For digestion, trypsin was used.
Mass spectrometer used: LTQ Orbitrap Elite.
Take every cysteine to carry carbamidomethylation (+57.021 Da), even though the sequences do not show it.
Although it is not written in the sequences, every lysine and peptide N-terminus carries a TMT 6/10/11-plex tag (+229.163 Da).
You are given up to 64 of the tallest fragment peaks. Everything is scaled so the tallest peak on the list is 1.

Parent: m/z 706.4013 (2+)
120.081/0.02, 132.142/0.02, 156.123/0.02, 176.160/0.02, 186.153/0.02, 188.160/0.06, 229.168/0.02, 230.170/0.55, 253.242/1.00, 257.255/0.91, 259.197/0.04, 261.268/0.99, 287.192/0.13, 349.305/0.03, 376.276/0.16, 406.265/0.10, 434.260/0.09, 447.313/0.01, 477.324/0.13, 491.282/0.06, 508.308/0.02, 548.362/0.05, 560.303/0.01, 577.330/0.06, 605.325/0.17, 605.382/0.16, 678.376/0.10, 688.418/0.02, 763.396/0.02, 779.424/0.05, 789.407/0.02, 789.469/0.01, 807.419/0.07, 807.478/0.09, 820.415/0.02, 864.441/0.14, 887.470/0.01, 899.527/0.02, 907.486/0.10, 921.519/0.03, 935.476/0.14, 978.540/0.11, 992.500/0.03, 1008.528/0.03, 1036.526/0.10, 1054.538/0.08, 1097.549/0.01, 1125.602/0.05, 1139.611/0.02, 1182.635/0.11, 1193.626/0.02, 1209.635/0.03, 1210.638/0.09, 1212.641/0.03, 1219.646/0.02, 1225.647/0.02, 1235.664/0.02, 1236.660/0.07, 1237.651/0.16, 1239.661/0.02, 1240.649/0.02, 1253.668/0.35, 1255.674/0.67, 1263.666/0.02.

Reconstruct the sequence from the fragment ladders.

The precursor ion (m/z 706.4013, charge 2+) has a neutral mass of 1410.788 Da.

y ions, from the C-terminus, starting at water plus a proton (19.018):
y1 376.276: +357.258 = K(+229.16)
y2 477.324: +101.048 = T
y3 548.362: +71.038 = A
y4 605.382: +57.020 = G
y6 807.478: +202.096 = perhaps A + M, or T + T (order unknown)
y7 921.519: +114.041 = N
y8 978.540: +57.021 = G
y9 1125.602: +147.062 = F
Final y -> MH+: 286.19 = G with the terminal +229.16

b series read N-terminus first; origin at a proton (1.007):
b1 287.192: +286.185 = G with the terminal +229.16
b2 434.260: +147.068 = F
b3 491.282: +57.022 = G
b4 605.325: +114.043 = N
b6 807.419: +202.094 = perhaps A + M, or T + T (order unknown)
b7 864.441: +57.022 = G
b8 935.476: +71.035 = A
b9 1036.526: +101.050 = T
Gap from the last b ion to MH+ - H2O: 357.26 = K(+229.16)

Result: GFGN{202.094}GATK, incomplete where a mass is shown.

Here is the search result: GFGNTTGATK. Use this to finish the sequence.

Gap 202.094 -> TT (202.095)
Peptide mass: 1410.787 Da (calculated).

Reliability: high
Ions assigned:
tag ion: 230.170
b4: 605.325
y4: 605.382
y1: 376.276
b7: 864.441
b8: 935.476
b1: 287.192
y2: 477.324
y8: 978.540
a8: 907.486
a2: 406.265
b9: 1036.526
b2: 434.260
y6: 807.478
b6: 807.419
b3: 491.282
a4: 577.330
y9: 1125.602
y3: 548.362
a6: 779.424
a1: 259.197
y7: 921.519
a9: 1008.528
F immonium: 120.081
b6-H2O: 789.407
y5-H2O: 688.418
y6-H2O: 789.469